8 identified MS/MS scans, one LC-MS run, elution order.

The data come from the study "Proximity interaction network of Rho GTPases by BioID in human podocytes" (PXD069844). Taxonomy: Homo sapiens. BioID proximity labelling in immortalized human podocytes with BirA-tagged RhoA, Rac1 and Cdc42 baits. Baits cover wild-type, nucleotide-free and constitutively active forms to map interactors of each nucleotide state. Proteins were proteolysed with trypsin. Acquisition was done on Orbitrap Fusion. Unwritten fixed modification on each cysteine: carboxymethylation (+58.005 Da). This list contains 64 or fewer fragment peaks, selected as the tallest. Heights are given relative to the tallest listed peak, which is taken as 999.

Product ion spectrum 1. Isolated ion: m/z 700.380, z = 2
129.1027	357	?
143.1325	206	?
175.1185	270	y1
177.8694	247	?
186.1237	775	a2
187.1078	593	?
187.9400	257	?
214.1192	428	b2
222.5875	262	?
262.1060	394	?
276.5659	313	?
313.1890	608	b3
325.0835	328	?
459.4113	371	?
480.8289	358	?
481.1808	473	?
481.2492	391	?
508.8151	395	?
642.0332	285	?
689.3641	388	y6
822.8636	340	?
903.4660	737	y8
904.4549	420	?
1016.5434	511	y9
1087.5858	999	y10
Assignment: NVVALDVEVATNR (prob. 99%)
Modifications: none
Bonds covered: 6 of 12
Source protein: Low-density lipoprotein receptor-related protein 8 (LRP8, Q14114)
Location: 451-463
Residues whose order the peaks leave open: N1-V2, D6-V7, E8-N12

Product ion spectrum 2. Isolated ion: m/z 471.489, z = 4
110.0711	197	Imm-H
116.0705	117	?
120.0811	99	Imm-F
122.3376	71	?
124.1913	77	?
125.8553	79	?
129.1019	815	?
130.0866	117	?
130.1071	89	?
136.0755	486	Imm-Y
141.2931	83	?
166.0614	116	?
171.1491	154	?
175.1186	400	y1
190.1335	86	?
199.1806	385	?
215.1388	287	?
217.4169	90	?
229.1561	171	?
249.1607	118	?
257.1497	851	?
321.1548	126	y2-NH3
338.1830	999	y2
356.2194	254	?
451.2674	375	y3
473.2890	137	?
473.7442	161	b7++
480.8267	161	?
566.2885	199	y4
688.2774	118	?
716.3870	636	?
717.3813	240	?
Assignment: LKQEFHYIEEDLYR (prob. 90%)
Modifications: none
Bonds covered: 5 of 13
Source protein: Golgin subfamily A member 5 (GOLGA5, Q8TBA6)
Location: 538-551
Residues whose order the peaks leave open: L1-Y7, I8-E10

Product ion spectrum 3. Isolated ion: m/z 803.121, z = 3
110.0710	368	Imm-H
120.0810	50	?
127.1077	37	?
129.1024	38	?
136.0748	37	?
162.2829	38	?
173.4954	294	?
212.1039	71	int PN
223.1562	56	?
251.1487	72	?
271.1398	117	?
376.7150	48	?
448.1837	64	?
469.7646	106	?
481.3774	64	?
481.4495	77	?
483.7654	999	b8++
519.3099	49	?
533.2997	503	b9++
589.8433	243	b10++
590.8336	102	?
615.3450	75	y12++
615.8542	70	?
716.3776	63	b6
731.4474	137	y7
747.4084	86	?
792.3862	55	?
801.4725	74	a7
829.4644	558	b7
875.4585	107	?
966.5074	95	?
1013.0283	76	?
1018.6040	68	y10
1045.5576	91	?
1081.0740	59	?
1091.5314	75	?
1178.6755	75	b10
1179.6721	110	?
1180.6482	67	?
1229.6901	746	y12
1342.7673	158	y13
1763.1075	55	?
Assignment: RLCTLALHVLPNSSIGILATTR (prob. 90%)
Modifications: only the fixed ones
Bonds covered: 7 of 21
Source protein: Nucleolar complex protein 3 homolog (NOC3L, Q8WTT2)
Location: 629-650
Residues whose order the peaks leave open: R1-A6, P11-N12, S13-I15, G16-R22

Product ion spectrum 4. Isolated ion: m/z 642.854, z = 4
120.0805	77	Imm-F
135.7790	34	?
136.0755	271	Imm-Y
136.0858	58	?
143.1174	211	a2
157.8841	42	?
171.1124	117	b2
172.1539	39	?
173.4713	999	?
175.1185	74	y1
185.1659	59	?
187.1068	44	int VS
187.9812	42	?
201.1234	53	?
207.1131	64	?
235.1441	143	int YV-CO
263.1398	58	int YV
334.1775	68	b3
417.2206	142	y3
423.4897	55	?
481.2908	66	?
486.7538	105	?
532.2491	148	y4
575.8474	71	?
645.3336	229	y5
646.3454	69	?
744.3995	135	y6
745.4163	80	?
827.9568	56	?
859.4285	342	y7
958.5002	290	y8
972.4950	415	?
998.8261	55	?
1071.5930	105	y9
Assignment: VAYVSFGPHAGKLVAIVDVIDQNR (prob. 90%)
Modifications: none
Bonds covered: 10 of 23
Source protein: Large ribosomal subunit protein eL14 (RPL14, P50914)
Location: 12-35
Residues whose order the peaks leave open: V1-A2, V4-A15, Q22-N23

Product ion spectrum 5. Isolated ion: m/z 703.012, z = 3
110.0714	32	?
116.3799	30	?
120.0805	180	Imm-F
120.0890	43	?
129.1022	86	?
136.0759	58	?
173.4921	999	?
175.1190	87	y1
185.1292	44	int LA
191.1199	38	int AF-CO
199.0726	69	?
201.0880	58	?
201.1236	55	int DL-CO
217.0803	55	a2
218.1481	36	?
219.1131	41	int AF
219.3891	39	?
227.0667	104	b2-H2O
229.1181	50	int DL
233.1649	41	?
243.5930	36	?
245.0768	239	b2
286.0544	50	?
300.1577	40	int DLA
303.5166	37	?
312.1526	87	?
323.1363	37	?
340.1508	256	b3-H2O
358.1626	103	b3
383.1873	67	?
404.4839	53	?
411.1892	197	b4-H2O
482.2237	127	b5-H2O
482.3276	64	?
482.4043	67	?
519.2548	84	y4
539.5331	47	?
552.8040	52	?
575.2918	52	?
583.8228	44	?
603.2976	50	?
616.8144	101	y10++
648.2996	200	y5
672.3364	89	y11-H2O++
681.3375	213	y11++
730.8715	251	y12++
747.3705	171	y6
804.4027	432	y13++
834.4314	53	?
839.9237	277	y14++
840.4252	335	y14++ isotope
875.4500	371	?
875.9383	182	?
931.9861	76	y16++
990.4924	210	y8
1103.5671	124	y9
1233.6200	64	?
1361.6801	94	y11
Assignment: EDLAAFVEELDKVESQER (prob. 99%)
Modifications: none
Bonds covered: 13 of 17
Source protein: DNA topoisomerase 2-beta (TOP2B, Q02880)
Location: 1187-1204
Residues whose order the peaks leave open: E1-D2, D11-K12, S15-E17

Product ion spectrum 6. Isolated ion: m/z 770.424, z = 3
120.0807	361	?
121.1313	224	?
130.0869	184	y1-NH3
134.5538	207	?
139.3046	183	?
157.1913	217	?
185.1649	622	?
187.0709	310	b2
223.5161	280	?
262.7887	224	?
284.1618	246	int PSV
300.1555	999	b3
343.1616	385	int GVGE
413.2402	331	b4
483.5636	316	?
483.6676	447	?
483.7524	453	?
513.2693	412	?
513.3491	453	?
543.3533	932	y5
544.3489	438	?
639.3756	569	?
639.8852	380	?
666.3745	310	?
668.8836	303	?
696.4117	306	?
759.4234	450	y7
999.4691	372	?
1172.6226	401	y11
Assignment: GELLVLDLQGVGENLTDPSVIK (prob. 90%)
Modifications: none
Bonds covered: 6 of 21
Residues whose order the peaks leave open: G1-E2, V5-V11, G12-L15, T16-D17, P18-K22

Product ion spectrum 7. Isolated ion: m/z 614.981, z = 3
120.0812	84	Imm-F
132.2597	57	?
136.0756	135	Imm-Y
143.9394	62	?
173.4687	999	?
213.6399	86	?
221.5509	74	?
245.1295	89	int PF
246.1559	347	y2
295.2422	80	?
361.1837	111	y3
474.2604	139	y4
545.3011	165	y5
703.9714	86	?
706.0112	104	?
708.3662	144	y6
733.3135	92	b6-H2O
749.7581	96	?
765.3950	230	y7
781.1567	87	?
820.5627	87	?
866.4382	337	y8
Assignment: EETPFFLLTGYALDAR (prob. 90%)
Modifications: none
Bonds covered: 7 of 15
Source protein: Desmoglein-2 (DSG2, Q14126)
Location: 120-135
Residues whose order the peaks leave open: E1-L8, A15-R16

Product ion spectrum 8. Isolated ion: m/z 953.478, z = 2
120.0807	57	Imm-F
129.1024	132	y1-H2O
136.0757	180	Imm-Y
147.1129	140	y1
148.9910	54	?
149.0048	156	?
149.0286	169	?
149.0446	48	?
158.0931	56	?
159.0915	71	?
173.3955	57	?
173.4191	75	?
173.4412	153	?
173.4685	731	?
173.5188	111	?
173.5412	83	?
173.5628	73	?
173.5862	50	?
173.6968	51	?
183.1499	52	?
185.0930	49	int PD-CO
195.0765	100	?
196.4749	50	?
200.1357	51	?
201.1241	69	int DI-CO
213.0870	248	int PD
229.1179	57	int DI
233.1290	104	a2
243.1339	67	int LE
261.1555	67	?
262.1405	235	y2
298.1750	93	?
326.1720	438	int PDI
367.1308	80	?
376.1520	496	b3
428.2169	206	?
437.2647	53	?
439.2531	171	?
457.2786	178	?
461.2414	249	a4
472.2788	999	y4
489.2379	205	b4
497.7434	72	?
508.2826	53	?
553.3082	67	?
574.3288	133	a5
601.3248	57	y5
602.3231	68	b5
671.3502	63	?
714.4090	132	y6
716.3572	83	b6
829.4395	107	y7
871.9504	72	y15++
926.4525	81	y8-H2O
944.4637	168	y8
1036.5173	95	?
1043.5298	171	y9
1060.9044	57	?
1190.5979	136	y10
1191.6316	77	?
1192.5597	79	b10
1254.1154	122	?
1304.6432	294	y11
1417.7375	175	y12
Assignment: YPDILNFVDDLEPLDK (prob. 99%)
Modifications: none
Bonds covered: 13 of 15
Source protein: Protein diaphanous homolog 3 (DIAPH3, Q9NSV4)
Location: 894-909
Residues whose order the peaks leave open: P2-D3, P13-L14